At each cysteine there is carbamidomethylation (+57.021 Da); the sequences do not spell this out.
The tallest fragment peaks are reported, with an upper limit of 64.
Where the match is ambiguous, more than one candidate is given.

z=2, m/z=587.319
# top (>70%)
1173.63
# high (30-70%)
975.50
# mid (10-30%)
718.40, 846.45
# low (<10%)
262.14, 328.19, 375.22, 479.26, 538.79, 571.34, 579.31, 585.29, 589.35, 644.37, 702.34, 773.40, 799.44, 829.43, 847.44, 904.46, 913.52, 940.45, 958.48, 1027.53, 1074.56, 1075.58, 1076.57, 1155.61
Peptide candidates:
1. VVEQEK[+86.0368]IDK (prob. 90%)
Formula: C51H88N12O19; Bond coverage: 8 of 8; Peptide ends: one end was not made by the enzyme; Residues the ladder does not order: none
Annotated peaks:
* 262.14 = y2+
* 328.19 = b3+
* 375.22 = y3+
* 479.26 = y7-H2O++
* 571.34 = y4-H2O+
* 585.29 = b5+
* 589.35 = y4+
* 718.40 = y5+
* 799.44 = b6+
* 829.43 = y6-NH3+
* 846.45 = y6+
* 958.48 = y7-NH3+
* 975.50 = y7+
* 1027.53 = b8+
* 1074.56 = y8+

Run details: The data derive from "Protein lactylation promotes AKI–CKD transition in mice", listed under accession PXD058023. Sample source (organism): Mus musculus. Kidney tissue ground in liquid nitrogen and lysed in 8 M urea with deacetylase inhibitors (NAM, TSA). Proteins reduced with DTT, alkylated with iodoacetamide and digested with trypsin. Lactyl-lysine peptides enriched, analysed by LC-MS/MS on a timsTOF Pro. Cleavage enzyme: trypsin. Instrument: timsTOF Pro. Where isotope peaks gave a fragment's charge, it was converted to its singly charged m/z.